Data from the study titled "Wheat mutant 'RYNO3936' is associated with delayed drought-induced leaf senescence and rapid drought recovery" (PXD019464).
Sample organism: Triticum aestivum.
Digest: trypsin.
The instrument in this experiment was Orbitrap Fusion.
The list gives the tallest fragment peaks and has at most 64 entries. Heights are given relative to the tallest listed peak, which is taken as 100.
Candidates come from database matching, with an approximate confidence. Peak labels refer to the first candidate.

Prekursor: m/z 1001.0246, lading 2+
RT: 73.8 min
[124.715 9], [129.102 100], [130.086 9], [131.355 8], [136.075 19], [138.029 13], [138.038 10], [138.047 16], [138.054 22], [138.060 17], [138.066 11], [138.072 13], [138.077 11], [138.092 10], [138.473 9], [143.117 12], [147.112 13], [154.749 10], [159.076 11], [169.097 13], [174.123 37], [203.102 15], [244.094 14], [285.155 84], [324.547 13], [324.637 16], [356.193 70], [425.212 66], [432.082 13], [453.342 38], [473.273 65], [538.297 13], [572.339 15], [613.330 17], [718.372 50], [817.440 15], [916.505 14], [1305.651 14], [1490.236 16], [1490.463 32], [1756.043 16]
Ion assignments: 147.112: y1, 473.273: y4, 718.372: y7, 817.440: y8, 916.505: y9, 285.155: b2, 356.193: b3, 613.330: b6, 130.086: y1-NH3, 425.212: b4-H2O, 538.297: b5-H2O, 129.102: a1, 159.076: int AS
Possible sequences:
- [+57.0215]-VQASIGANTWVVSGTPQTK (40%)
Observed mass: 2000.035 Da